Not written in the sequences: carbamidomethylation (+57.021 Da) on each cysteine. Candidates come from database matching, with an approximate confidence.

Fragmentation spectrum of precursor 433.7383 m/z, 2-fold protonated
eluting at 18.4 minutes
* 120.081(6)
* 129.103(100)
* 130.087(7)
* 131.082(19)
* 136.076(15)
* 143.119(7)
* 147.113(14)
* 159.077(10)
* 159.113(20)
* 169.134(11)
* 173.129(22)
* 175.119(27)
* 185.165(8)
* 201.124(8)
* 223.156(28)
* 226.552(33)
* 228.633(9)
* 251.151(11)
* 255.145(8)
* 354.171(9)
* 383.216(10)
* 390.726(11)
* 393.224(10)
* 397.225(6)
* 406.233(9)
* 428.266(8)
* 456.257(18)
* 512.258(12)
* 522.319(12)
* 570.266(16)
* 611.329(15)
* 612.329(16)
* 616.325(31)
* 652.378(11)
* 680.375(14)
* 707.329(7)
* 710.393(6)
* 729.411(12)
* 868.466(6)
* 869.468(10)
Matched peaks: 175.119: y1 +R | 616.325: y6 | 729.411: y7 +I | 251.151: b2 +HI | 393.224: b4 +AA | 255.145: y2-NH3 | 223.156: a2
First choice: HIAAMAPR
Chance of being right: 0.98
Also possible: nothing close
Chemical formula: C37H63N13O9S
Monoisotopic mass: 865.4592 Da
Intensity explained: 21%
Backbone bonds with an ion: 4 of 7
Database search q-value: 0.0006
Source protein: Elongation factor Ts (tsf, H9UB54)
Location: 100-107
Observed mass: 865.462 Da
Termini: one end was not made by the enzyme
Order not shown by the fragments: M5-P7

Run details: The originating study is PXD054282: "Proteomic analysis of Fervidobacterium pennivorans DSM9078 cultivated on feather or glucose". Organism(s): Fervidobacterium pennivorans DSM 9078. Sample conditions: strain: DSM 9078; genome: CP003260. The enzyme used for digestion was trypsin. The spectra were recorded on Orbitrap Exploris 480.